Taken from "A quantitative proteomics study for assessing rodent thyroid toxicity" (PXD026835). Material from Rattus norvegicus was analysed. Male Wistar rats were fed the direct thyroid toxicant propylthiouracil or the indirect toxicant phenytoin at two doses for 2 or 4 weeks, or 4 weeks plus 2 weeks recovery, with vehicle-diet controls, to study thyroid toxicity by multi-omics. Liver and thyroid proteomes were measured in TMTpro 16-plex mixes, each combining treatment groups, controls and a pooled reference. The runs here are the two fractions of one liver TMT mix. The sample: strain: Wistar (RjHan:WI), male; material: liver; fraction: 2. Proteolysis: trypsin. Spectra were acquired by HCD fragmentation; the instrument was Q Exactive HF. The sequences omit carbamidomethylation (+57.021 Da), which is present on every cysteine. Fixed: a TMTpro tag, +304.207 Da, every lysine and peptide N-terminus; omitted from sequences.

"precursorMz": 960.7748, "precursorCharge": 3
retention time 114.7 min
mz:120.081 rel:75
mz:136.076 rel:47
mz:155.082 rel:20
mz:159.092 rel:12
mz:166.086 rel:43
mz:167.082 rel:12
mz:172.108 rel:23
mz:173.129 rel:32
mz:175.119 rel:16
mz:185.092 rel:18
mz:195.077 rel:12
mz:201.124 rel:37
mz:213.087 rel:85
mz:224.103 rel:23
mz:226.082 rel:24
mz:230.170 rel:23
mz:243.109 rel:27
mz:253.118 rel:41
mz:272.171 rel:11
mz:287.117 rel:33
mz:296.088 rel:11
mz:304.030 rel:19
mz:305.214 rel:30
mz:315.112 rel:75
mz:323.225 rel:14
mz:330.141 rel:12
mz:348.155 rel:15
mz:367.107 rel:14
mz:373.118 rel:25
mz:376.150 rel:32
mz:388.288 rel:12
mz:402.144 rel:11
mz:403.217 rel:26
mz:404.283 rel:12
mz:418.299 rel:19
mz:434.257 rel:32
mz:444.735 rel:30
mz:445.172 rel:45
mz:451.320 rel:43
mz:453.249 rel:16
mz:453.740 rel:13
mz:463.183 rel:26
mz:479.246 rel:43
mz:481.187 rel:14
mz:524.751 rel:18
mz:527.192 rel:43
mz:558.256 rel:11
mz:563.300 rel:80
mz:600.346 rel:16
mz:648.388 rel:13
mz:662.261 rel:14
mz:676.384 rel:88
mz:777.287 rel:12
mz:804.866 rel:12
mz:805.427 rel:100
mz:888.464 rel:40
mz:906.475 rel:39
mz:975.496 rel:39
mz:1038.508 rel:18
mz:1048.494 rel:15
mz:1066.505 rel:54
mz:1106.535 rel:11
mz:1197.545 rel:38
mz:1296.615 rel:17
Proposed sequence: EELETCMVNQSPGCPDYSILSF, 90%
Share of listed intensity explained: 53%
Bonds covered: 10 of 21
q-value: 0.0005
From protein: 4-aminobutyrate aminotransferase, mitochondrial (Abat, P50554)
Location: 192-213
Annotated peaks:
ion	m/z
immonium F	120.081
immonium Y	136.076
y1	166.086
y2	253.118
whole tag	305.214
PGC internal	315.112
NQS internal	330.141
CPD internal	373.118
PDY internal	376.150
SPGC internal	402.144
b1	434.257
PDYS internal	463.183
PGCPD internal	527.192
b2	563.300
a3	648.388
b3	676.384
b4	805.427
b5-H2O	888.464
b5	906.475
a6	1038.508
b6-H2O	1048.494
b6	1066.505
b7	1197.545
b8	1296.615